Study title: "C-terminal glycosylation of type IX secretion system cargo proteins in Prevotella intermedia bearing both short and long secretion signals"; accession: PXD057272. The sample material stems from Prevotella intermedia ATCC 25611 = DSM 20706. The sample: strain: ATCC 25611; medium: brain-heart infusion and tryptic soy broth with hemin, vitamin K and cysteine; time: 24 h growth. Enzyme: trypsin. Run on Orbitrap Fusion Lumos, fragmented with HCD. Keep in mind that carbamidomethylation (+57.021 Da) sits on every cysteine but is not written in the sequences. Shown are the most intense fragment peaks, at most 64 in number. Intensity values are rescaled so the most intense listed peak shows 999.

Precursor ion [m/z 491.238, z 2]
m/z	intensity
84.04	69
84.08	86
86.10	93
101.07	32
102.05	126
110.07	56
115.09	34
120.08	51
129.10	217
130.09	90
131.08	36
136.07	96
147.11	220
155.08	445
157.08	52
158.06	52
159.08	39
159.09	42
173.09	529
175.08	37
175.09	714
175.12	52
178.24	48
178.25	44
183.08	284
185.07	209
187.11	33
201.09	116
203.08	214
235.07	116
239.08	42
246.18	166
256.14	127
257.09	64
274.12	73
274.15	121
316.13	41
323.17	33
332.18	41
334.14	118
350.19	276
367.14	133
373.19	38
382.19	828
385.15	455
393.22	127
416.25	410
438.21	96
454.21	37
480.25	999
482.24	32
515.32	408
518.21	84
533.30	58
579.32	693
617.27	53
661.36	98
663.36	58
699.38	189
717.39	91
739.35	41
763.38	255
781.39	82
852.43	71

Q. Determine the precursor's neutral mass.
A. From (m/z − 1.00728) × 2 we get 980.461 Da.

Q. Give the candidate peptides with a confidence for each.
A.
1. EAW[+15.9949]VSM[+15.9949]VK (prob. 90%)

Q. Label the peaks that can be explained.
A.
imm(E-H2O) 84.04
imm(K-NH3) 84.08
a1 102.05
y1-H2O 129.10
y1-NH3 130.09
y1 147.11
imm(W) 159.09
a2 173.09
b2-H2O 183.08
int VS 187.11
b2 201.09
int SM[+15.9949] 235.07
y2 246.18
int AW[+15.9949] 274.12
int VSM[+15.9949]-H2O 316.13
int VSM[+15.9949] 334.14
y6-H2O++ 382.19
b3-H2O 385.15
y3 393.22
y4-CH4SO 416.25
y4 480.25
y5-CH4SO 515.32
y5 579.32
y6-CH4SO 717.39
y6-H2O 763.38
y6 781.39
y7 852.43

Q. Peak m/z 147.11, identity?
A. The signal at m/z 147.11 corresponds to y1, namely the last residue (K), charge 1+.

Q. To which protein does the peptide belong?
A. Thioredoxin (CTI16_06425, A0A2G8I5H5), residues 214 to 221; it is shared, with other genes numbering 6.

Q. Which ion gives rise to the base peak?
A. The peak at m/z 480.25 is assigned to y4, which represents the last 4 residues (SMVK), charge 1+.

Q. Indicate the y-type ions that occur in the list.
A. y1, y2, y3, y4, y5, y6 and y7.